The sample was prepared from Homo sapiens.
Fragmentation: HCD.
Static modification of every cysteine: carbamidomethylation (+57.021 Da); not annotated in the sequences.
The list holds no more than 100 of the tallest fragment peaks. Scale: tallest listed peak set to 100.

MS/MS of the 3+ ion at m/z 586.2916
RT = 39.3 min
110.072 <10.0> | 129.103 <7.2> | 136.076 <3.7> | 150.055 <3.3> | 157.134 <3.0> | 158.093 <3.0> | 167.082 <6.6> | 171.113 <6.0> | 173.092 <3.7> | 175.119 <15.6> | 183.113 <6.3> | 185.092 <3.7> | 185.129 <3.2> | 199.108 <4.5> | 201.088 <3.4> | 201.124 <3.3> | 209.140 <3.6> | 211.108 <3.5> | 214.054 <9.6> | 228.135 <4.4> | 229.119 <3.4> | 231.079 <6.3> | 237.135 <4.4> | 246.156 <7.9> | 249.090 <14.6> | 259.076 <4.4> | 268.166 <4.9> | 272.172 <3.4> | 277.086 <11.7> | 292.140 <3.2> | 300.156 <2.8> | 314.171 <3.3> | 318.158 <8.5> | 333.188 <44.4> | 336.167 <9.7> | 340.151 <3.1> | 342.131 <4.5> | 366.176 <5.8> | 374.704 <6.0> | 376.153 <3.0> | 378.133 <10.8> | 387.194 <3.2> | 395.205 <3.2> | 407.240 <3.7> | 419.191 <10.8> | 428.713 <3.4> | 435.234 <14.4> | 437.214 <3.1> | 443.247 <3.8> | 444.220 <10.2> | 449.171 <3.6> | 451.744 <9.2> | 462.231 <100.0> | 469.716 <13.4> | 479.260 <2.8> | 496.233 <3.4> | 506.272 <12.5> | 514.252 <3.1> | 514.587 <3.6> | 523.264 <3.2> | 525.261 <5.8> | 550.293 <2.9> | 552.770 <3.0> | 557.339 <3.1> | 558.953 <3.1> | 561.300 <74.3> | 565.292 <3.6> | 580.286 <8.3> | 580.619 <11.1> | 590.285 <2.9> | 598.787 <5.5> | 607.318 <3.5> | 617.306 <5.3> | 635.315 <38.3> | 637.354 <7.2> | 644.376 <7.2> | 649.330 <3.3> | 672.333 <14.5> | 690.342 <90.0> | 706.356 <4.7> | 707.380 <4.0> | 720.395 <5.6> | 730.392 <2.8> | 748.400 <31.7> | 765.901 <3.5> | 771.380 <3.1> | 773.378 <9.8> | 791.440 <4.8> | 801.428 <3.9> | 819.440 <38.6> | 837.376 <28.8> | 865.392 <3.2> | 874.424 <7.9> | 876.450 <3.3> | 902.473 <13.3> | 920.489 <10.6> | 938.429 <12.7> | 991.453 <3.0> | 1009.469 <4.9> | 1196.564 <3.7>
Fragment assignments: 175.119 y1 +R; 246.156 y2 +A; 333.188 y3 +S; 462.231 y4 +E; 561.300 y5 +V; 690.342 y6 +E; 837.376 y7 +M[Oxidation]; 419.191 y7^2+; 938.429 y8 +T; 469.716 y8^2+; 1009.469 y9 +A; 199.108 b2 +PT; 336.167 b3 +H; 435.234 b4 +V; 506.272 b5 +A; 635.315 b6 +E; 318.158 b6^2+; 748.400 b7 +L; 374.704 b7^2+; 819.440 b8 +A; 920.489 b9 +T; 1196.564 b11 +M[Oxidation]E; 598.787 b11^2+; 158.093 y1-NH3; 444.220 y4-H2O; 672.333 y6-H2O; 773.378 y7-CH4SO; 387.194 y7-CH4SO^2+; 874.424 y8-CH4SO; 991.453 y9-H2O; 496.233 y9-H2O^2+; 552.770 y10-H2O^2+; 617.306 b6-H2O; 730.392 b7-H2O; 801.428 b8-H2O; 902.473 b9-H2O; 451.744 b9-H2O^2+; 525.261 b10-H2O^2+; 171.113 a2; 407.240 a4; 607.318 a6; 791.440 a8; 580.286 precursor-H2O^3+; 580.619 precursor-NH3^3+; 157.134 int. LA-CO; 173.092 int. AT; 185.129 int. LA; 201.088 int. AE; 201.124 int. EV-CO; 209.140 int. HV-CO; 211.108 int. EV-H2O; 229.119 int. EV; 231.079 int. TM[Oxidation]-H2O; 237.135 int. HV; 249.090 int. TM[Oxidation]; 259.076 int. M[Oxidation]E-H2O; 277.086 int. M[Oxidation]E; 300.156 int. VAE; 314.171 int. AEL; 376.153 int. M[Oxidation]EV; 378.133 int. TM[Oxidation]E; 437.214 int. HVAE; 449.171 int. ATM[Oxidation]E; 110.072 imm. H
Putative peptide: PTHVAELATM[Oxidation]EVESAR, 99%
Modified residues: oxidation on M10
Molecular formula: C73H121N21O27S
Monoisotopic mass: 1755.8461 Da
Matched intensity: 84%
Bonds covered: 14 of 15
Source protein: Sorting nexin-15 (SNX15, Q9NRS6)
Protein positions: 228-243
Neutral mass: 1755.853 Da
Residues the ladder does not order: P1-T2